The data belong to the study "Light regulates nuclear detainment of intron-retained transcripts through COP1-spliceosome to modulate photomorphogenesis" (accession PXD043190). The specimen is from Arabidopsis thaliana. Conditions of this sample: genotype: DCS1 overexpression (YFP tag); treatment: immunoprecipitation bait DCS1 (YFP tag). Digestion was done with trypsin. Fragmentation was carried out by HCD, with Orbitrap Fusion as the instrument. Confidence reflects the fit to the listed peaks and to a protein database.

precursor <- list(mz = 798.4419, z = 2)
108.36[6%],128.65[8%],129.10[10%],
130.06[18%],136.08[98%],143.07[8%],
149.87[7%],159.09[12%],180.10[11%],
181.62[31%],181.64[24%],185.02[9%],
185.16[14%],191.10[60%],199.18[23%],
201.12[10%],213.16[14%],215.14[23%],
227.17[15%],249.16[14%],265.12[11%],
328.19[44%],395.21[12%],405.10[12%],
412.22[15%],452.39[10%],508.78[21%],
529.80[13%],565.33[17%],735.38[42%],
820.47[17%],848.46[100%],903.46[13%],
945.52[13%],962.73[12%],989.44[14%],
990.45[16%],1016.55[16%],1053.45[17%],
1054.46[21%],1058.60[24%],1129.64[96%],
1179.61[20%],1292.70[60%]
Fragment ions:
* 191.10 = y2
* 227.17 = b2
* 735.38 = b7
* 848.46 = b8
* 945.52 = b9
* 1058.60 = b10
* 529.80 = b10²⁺
* 1129.64 = b11
* 565.33 = b11²⁺
* 1292.70 = b12
* 199.18 = a2
* 820.47 = a8
* 215.14 = internal IT
* 136.08 = imm Y
First choice: ILENAGHLPLAYITA, very high, 99%
PTMs: none
Molecular formula: C74H118N18O21
Cleavages seen: 8 of 14